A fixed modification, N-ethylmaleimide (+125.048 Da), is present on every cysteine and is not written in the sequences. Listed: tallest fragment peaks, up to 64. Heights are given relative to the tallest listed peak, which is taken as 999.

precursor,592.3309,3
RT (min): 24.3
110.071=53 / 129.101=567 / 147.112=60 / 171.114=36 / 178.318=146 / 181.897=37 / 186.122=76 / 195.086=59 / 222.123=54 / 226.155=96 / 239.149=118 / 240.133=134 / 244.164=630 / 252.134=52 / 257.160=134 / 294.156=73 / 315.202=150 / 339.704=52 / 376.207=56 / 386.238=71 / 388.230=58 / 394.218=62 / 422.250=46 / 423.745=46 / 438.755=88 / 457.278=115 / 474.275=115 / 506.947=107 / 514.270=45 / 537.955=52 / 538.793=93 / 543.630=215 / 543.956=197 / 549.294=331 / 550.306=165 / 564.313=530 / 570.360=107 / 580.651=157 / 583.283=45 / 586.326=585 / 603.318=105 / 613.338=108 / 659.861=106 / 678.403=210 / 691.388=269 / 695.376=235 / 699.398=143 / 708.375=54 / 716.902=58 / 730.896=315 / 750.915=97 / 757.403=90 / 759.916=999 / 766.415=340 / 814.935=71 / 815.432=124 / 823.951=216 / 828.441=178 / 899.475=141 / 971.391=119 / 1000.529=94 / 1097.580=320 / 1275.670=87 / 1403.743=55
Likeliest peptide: KQHGVKPTAEELAAAPK (confident)
Molecular formula: C78H131N23O24
Calculated mass: 1773.9737 Da
Error: -1.6 ppm
Explained intensity: 80%
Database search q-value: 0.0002
Peaks accounted for:
110.071=53 [imm. H] / 129.101=567 [y1-H2O] / 147.112=60 [y1] / 171.114=36 [none] / 178.318=146 [none] / 181.897=37 [none] / 186.122=76 [none] / 195.086=59 [int HG] / 222.123=54 [none] / 226.155=96 [y2-H2O] / 239.149=118 [b2-H2O] / 240.133=134 [b2-NH3] / 244.164=630 [y2] / 252.134=52 [none] / 257.160=134 [b2] / 294.156=73 [int HGV] / 315.202=150 [y3] / 339.704=52 [b6^2] / 376.207=56 [b3-H2O] / 386.238=71 [y4] / 388.230=58 [b7^2] / 394.218=62 [b3] / 422.250=46 [int HGVK] / 423.745=46 [none] / 438.755=88 [b8^2] / 457.278=115 [y5] / 474.275=115 [b9^2] / 506.947=107 [y15^3] / 514.270=45 [none] / 537.955=52 [none] / 538.793=93 [b10^2] / 543.630=215 [none] / 543.956=197 [none] / 549.294=331 [y11^2] / 550.306=165 [b5] / 564.313=530 [none] / 570.360=107 [y6] / 580.651=157 [none] / 583.283=45 [none] / 586.326=585 [parent-H2O^3] / 603.318=105 [b11^2] / 613.338=108 [y12^2] / 659.861=106 [b12^2] / 678.403=210 [b6] / 691.388=269 [y14^2] / 695.376=235 [b13^2] / 699.398=143 [y7] / 708.375=54 [none] / 716.902=58 [none] / 730.896=315 [b14^2] / 750.915=97 [y15-H2O^2] / 757.403=90 [b15-H2O^2] / 759.916=999 [y15^2] / 766.415=340 [b15^2] / 814.935=71 [b16^2] / 815.432=124 [y16-NH3^2] / 823.951=216 [y16^2] / 828.441=178 [y8] / 899.475=141 [y9] / 971.391=119 [none] / 1000.529=94 [y10] / 1097.580=320 [y11] / 1275.670=87 [none] / 1403.743=55 [none]

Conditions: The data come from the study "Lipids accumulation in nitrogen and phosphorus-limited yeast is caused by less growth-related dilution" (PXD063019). Organisms in this study: Yarrowia lipolytica and Rhodotorula toruloides. Recorded for this sample: strain: IFO0880; material: cells; method: label-free data-dependent acquisition, Orbitrap Fusion Lumos. Proteins were digested with trypsin. Frag. method: HCD.